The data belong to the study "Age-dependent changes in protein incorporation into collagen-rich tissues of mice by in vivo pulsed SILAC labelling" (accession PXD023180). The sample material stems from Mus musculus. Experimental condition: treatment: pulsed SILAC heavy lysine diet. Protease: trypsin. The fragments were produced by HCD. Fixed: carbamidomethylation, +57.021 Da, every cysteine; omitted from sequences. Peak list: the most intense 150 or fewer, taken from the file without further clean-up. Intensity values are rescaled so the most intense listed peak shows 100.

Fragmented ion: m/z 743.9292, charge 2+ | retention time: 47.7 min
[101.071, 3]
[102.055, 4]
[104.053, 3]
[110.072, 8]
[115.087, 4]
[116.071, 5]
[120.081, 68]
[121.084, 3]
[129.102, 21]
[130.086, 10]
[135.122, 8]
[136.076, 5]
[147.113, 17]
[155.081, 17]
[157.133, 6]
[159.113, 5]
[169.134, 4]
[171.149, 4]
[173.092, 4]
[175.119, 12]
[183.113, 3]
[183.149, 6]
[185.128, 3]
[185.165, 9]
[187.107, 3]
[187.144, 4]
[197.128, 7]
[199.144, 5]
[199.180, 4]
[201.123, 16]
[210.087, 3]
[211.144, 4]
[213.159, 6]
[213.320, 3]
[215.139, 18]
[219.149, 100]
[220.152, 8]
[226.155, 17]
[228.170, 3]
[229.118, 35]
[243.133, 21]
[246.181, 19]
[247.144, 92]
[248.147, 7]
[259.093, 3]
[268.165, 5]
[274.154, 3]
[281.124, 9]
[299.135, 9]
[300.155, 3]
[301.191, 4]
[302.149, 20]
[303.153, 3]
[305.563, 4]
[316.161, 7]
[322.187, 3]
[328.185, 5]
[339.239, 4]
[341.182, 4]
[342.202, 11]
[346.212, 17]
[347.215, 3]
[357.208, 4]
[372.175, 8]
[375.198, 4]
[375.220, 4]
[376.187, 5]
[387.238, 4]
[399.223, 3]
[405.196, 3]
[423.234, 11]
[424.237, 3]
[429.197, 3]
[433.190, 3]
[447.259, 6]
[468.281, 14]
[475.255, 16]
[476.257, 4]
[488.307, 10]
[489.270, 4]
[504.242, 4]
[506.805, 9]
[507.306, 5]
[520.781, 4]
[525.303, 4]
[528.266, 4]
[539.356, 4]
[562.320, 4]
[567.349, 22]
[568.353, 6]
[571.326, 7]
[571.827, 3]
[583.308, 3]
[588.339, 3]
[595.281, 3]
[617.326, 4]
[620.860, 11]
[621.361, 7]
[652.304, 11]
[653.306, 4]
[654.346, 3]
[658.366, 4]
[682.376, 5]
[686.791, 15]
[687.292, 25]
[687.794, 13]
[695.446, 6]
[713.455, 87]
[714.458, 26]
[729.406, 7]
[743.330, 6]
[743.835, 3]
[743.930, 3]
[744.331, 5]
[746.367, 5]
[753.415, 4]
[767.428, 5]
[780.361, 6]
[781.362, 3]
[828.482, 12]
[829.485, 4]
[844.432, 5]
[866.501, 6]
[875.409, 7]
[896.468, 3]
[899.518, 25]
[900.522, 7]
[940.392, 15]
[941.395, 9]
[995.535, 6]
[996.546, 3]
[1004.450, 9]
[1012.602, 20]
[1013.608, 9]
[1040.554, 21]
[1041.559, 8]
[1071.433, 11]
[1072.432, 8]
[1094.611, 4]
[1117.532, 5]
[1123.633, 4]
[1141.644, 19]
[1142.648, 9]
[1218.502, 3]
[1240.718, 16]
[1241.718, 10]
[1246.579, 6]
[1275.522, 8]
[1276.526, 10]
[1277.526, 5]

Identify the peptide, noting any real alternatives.
FVVELADPKLEVK, 99%

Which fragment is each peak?
| m/z | ion |
|---|---|
| 102.055 | E immonium |
| 120.081 | F immonium |
| 121.084 | F immonium isotope |
| 129.102 | y1-H2O |
| 130.086 | y1-NH3 |
| 147.113 | y1 |
| 157.133 | int LA-CO |
| 171.149 | int VV-CO |
| 185.128 | int LA |
| 199.144 | int VV |
| 201.123 | int VE-CO |
| 219.149 | a2 |
| 220.152 | a2 isotope |
| 226.155 | int PK |
| 228.170 | y2-H2O |
| 229.118 | int VE |
| 246.181 | y2 |
| 247.144 | b2 |
| 248.147 | b2 isotope |
| 300.155 | int LAD |
| 328.185 | int VVE |
| 339.239 | int PKL |
| 341.182 | int DPK |
| 342.202 | int VEL |
| 346.212 | b3 |
| 347.215 | b3 isotope |
| 357.208 | y3-H2O |
| 375.220 | y3 |
| 429.197 | int ELAD |
| 447.259 | a4 |
| 468.281 | int PKLE |
| 475.255 | b4 |
| 476.257 | b4 isotope |
| 488.307 | y4 |
| 506.805 | y9++ |
| 507.306 | y9++ isotope |
| 562.320 | y10-H2O++ |
| 567.349 | int PKLEV |
| 568.353 | int PKLEV isotope |
| 571.326 | y10++ |
| 571.827 | y10++ isotope |
| 588.339 | b5 |
| 620.860 | y11++ |
| 621.361 | y11++ isotope |
| 695.446 | y6-H2O |
| 713.455 | y6 |
| 714.458 | y6 isotope |
| 743.930 | prec++ |
| 828.482 | y7 |
| 829.485 | y7 isotope |
| 899.518 | y8 |
| 900.522 | y8 isotope |
| 1012.602 | y9 |
| 1013.608 | y9 isotope |
| 1123.633 | y10-H2O |
| 1141.644 | y10 |
| 1142.648 | y10 isotope |
| 1240.718 | y11 |
| 1241.718 | y11 isotope |
Likely interfering peptide: IEELEEEIEAER [z=2] - y1 175.119, b2 243.133, b3 372.175, y3 375.198, y4 504.242, y5 617.326, y6 746.367, y7 875.409, y8 1004.450, y9 1117.532, y10 1246.579